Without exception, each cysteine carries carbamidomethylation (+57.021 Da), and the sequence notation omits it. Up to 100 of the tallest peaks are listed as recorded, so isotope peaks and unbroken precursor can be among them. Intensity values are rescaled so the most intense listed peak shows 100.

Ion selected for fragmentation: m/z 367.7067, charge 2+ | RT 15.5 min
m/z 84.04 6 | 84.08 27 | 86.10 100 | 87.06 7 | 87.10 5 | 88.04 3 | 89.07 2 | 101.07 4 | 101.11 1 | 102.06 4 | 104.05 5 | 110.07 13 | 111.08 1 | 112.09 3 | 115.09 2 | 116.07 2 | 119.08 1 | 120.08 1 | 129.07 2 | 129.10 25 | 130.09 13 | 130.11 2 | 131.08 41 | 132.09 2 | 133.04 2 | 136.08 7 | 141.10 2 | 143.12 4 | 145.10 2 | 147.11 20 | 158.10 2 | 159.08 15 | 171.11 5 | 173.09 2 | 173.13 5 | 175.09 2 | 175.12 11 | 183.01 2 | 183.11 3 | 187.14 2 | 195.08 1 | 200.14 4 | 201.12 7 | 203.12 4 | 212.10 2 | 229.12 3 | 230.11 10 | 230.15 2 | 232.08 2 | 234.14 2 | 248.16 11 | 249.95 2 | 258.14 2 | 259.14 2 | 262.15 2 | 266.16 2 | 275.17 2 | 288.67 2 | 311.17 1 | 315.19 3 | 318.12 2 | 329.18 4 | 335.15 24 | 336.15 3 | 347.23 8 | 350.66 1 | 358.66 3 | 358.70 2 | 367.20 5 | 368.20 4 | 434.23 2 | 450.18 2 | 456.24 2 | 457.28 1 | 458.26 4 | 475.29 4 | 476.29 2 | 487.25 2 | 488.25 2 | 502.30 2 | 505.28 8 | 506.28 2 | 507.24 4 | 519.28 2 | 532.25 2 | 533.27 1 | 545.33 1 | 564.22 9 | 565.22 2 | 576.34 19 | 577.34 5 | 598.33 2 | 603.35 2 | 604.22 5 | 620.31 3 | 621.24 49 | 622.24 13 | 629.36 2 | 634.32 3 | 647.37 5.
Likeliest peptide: SATQVTK
Reliability: almost certain, 99%
Mods: none
Chemical formula: C30H55N9O12
Precursor mass error: +2.5 ppm
Matched intensity: 36%
Observed mass: 733.399 Da
Residues the ladder does not order: none
Fragment assignments: [(147.11, "y1"), (248.16, "y2"), (347.23, "y3"), (475.29, "y4"), (576.34, "y5"), (288.67, "y5 2+"), (647.37, "y6"), (159.08, "b2"), (487.25, "b5"), (129.10, "y1-H2O"), (130.09, "y1-NH3"), (230.15, "y2-H2O"), (457.28, "y4-H2O"), (458.26, "y4-NH3"), (629.36, "y6-H2O"), (315.19, "y6-H2O 2+"), (131.08, "a2"), (358.70, "p-H2O 2+"), (311.17, "internal TQV-H2O"), (329.18, "internal TQV"), (84.04, "Imm-Q-NH3"), (84.08, "Imm-K-NH3"), (101.07, "Imm-Q"), (101.11, "Imm-K"), (130.11, "y1-H2O 13C"), (132.09, "a2 13C"), (577.34, "y5 13C")]

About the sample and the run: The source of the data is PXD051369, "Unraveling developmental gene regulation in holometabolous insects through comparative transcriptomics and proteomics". Origin (species): Bombyx mori. Conditions of this sample: material: whole animal; time: pupa, day 3 post-pupation; stage: pupa. Proteolytic enzyme: trypsin. Note that the data were acquired on Orbitrap Exploris 480 with HCD fragmentation.